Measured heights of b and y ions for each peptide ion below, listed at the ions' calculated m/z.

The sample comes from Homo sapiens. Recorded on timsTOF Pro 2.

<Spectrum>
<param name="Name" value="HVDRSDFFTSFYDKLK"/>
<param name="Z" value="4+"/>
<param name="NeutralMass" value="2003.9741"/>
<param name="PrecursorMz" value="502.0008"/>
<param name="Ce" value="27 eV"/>
<mz_array>237.1346 260.1969 355.6645 388.2918 429.1987 502.7329 503.3188 596.7727 666.3821 710.3217 857.3900</mz_array>
<intensity_array>453 290 999 248 191 524 71 631 893 326 453</intensity_array>
<ion>"b2+" "y2+" "b6++" "y3+" "b7++" "b8++" "y4+" "b10++" "y5+" "b6+" "b7+"</ion>
</Spectrum>

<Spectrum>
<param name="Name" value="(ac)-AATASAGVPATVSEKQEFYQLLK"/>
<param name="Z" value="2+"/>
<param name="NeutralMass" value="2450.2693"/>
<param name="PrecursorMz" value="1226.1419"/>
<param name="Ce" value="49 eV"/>
<mz_array>357.1768 373.2809 515.2460 572.2675 671.3359 1126.5739 1412.7421</mz_array>
<intensity_array>999 491 356 474 102 415 330</intensity_array>
<ion>"b4+" "y3+" "b6+" "b7+" "b8+" "b13+" "y11+"</ion>
</Spectrum>

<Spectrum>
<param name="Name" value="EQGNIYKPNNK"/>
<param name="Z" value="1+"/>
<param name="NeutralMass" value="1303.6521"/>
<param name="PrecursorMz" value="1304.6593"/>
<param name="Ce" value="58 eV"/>
<mz_array>429.1729 472.2514 542.2569 600.3464 705.3203 763.4097 833.4152 1175.6167</mz_array>
<intensity_array>234 999 563 510 234 117 500 117</intensity_array>
<ion>"b4+" "y4+" "b5+" "y5+" "b6+" "y6+" "b7+" "y10+"</ion>
</Spectrum>

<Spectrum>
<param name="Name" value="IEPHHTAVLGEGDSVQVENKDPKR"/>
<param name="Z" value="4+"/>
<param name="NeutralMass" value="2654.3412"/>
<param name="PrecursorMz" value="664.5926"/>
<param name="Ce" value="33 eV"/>
<mz_array>243.1339 303.2139 358.1797 379.2194 393.6983 400.2667 443.2325 443.7407 477.2456 493.2749 515.2936 528.2853 557.3042 592.8066 606.8384 614.3045 643.3886 650.3544 678.8307 707.8679 715.3522 722.3468 736.3786 757.4315 786.3893 800.8999 829.4106 885.4445 885.4577 885.9527 886.4741 935.4869 971.0054 985.5425 998.5418 1021.5293 1055.5632 1090.0587 1113.6011 1128.5482 1158.5881 1212.6696 1414.7285 1471.7500 1600.7925 1657.8140</mz_array>
<intensity_array>182 259 359 470 458 999 176 494 253 264 153 217 364 206 640 276 276 223 123 311 65 353 958 323 259 505 552 282 141 141 558 306 394 306 253 147 264 65 59 65 76 59 147 123 59 217</intensity_array>
<ion>"b2+" "y2+" "b6++" "y6++" "b7++" "y3+" "b8++" "y7++" "b4+" "y8++" "y4+" "b10++" "y9++" "b11++" "y10++" "b5+" "y5+" "y11++" "b13++" "y12++" "b6+" "b14++" "y13++" "y6+" "b7+" "y14++" "y15++" "b17++" "b8+" "y16++" "y7+" "y17++" "y18++" "y8+" "b9+" "y19++" "b10+" "y20++" "y9+" "b21++" "y21++" "y10+" "y12+" "y13+" "y14+" "y15+"</ion>
</Spectrum>

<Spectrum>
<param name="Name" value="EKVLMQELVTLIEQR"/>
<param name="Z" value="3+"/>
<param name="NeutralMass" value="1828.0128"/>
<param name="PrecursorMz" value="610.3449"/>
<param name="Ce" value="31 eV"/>
<mz_array>303.1775 357.2133 432.2201 545.3042 601.3378 658.3882 759.4359 858.4390 858.5043 971.5884 1070.5914 1100.6310 1171.6392</mz_array>
<intensity_array>350 683 179 675 188 452 999 333 461 85 85 94 205</intensity_array>
<ion>"y2+" "b3+" "y3+" "y4+" "b5+" "y5+" "y6+" "b7+" "y7+" "y8+" "b9+" "y9+" "b10+"</ion>
</Spectrum>

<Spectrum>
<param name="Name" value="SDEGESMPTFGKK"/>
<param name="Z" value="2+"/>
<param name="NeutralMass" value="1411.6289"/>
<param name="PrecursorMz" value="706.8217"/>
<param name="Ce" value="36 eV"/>
<mz_array>332.1088 332.2292 389.1303 580.3453 677.3981 808.4386 833.2982 895.4706 1081.5347</mz_array>
<intensity_array>622 999 786 393 704 164 590 524 164</intensity_array>
<ion>"b3+" "y3+" "b4+" "y5+" "y6+" "y7+" "b8+" "y8+" "y10+"</ion>
</Spectrum>

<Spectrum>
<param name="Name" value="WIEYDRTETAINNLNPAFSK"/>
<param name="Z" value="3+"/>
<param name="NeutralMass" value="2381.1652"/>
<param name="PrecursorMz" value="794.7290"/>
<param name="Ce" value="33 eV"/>
<mz_array>300.1707 381.2133 429.2133 452.2504 502.7616 547.2511 549.3031 559.3036 597.7749 633.2935 663.3461 746.8570 776.4301 803.8784 863.4046 964.4523 977.4869 1001.4869 1004.5160 1042.0082 1117.6000 1194.5426 1265.5797 1378.6638</mz_array>
<intensity_array>618 415 370 236 662 236 831 415 471 460 370 348 270 427 797 471 123 505 236 999 270 123 112 606</intensity_array>
<ion>"b2+" "y3+" "b3+" "y4+" "y9++" "b8++" "y5+" "y10++" "b9++" "b10++" "y6+" "b12++" "y7+" "b13++" "b6+" "b7+" "y17++" "b17++" "y9+" "y18++" "y10+" "b9+" "b10+" "b11+"</ion>
</Spectrum>

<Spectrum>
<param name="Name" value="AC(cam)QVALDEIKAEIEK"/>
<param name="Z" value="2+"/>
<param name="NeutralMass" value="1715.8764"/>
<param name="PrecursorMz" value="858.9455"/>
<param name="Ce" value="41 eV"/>
<mz_array>360.1336 459.2020 518.2820 530.2391 589.3192 643.3232 830.4982 1187.6519 1258.6890 1328.6515</mz_array>
<intensity_array>579 999 841 614 403 631 473 368 421 175</intensity_array>
<ion>"b3+" "b4+" "y4+" "b5+" "y5+" "b6+" "y7+" "y10+" "y11+" "b12+"</ion>
</Spectrum>

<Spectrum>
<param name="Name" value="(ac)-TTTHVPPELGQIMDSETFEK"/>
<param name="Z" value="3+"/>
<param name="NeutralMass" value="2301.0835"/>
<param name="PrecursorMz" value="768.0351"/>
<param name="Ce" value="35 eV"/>
<mz_array>276.1554 423.2238 653.3141 724.3661 905.4363 940.4407 1029.4961 1099.4976</mz_array>
<intensity_array>698 619 793 999 571 206 809 587</intensity_array>
<ion>"y2+" "y3+" "y5+" "b13++" "b8+" "b17++" "y18++" "y9+"</ion>
</Spectrum>

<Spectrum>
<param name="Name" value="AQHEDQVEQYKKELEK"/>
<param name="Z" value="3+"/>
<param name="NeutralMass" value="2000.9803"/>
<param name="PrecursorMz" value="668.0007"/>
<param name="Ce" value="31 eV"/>
<mz_array>276.1554 337.1619 387.7396 389.2395 404.6828 466.2045 469.2041 518.2820 533.2334 533.3006 581.2314 597.8219 646.3770 647.3561 709.2900 711.3854 768.8989 774.4720 807.3813 808.3584 833.4202 863.9234 901.9496 928.4447 937.4010 937.5353 1065.4596 1065.5939 1194.6365 1228.5229 1293.7048 1536.7904</mz_array>
<intensity_array>74 244 222 289 89 318 163 170 215 355 237 104 392 303 540 252 163 74 511 466 674 474 333 999 81 81 74 200 385 363 74 385</intensity_array>
<ion>"y2+" "b3+" "y6++" "y3+" "b7++" "b4+" "b8++" "y4+" "b9++" "y8++" "b5+" "y9++" "y5+" "y10++" "b6+" "y11++" "y12++" "y6+" "b13++" "b7+" "y13++" "b14++" "y14++" "b15++" "b8+" "y7+" "b9+" "y8+" "y9+" "b10+" "y10+" "y12+"</ion>
</Spectrum>

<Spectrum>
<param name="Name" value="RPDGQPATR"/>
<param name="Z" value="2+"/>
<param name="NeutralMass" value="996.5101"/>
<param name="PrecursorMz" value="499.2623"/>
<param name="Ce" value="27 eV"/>
<mz_array>369.1881 554.2681 629.3365 823.4057 841.4163</mz_array>
<intensity_array>709 139 999 279 511</intensity_array>
<ion>"b3+" "b5+" "y6+" "b8+" "y8+"</ion>
</Spectrum>